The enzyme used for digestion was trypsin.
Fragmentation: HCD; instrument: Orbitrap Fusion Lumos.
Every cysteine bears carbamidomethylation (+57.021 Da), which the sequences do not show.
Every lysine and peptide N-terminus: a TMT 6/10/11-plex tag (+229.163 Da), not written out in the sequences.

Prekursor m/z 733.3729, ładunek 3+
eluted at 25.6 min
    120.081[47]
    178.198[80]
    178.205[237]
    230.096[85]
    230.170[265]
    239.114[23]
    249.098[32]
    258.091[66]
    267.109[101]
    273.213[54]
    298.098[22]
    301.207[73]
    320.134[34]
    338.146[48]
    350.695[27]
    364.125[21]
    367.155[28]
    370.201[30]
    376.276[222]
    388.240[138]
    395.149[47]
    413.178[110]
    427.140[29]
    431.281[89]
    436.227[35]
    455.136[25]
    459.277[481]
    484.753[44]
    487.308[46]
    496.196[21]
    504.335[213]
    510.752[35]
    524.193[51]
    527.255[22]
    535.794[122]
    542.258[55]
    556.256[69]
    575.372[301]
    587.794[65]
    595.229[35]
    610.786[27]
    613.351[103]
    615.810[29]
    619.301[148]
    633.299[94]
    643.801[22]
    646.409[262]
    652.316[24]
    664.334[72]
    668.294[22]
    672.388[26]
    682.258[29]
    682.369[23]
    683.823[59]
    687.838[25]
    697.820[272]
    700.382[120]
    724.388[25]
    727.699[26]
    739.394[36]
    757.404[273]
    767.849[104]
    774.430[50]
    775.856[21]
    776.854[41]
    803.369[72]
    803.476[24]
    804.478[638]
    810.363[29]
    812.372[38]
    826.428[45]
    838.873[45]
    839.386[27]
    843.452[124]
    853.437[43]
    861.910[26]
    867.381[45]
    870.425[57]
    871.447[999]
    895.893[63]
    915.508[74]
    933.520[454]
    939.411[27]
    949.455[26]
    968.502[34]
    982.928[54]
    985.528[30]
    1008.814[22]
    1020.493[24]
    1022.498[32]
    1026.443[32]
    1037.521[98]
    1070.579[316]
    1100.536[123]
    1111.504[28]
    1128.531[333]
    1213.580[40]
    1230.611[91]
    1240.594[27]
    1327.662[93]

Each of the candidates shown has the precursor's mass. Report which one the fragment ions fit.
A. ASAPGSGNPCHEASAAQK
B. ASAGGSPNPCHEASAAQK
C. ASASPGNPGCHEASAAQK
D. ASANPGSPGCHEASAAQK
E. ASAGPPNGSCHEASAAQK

Select A (ASAPGSGNPCHEASAAQK). Count the b and y ions that match: 27 for A, 25 for B, 22 for C, 21 for D and 23 for E.

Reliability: almost certain
Fragment assignments:
  230.096 int. PC-CO
  230.170 intact tag
  239.114 int. HE-CO
  249.098 int. HE-H2O
  258.091 int. PC
  267.109 int. HE
  273.213 a1
  298.098 int. CH
  301.207 b1
  320.134 int. HEA-H2O
  338.146 int. HEA
  376.276 y1
  388.240 b2
  395.149 int. PCH
  413.178 int. PGSGN
  427.140 int. CHE
  431.281 a3
  459.277 b3
  487.308 y2-NH3
  504.335 y2
  524.193 int. PCHE
  535.794 y8++
  575.372 y3
  595.229 int. PCHEA
  613.351 b5
  615.810 y9++
  633.299 b11++
  646.409 y4
  664.334 y10++
  672.388 a6
  682.258 int. PCHEAS
  682.369 b6-H2O
  697.820 b12++
  700.382 b6
  727.699 p-NH3+++
  739.394 b7-H2O
  757.404 b7
  767.849 b14-H2O++
  776.854 b14++
  803.369 b15-H2O++
  804.478 y6
  812.372 b15++
  843.452 a8
  853.437 b8-H2O
  861.910 y15-NH3++
  870.425 y15++
  871.447 b8
  915.508 y7-H2O
  933.520 y7
  949.455 y17++
  968.502 b9
  1070.579 y8
  1100.536 a10
  1111.504 b10-NH3
  1128.531 b10
  1213.580 y9-NH3
  1230.611 y9
  1327.662 y10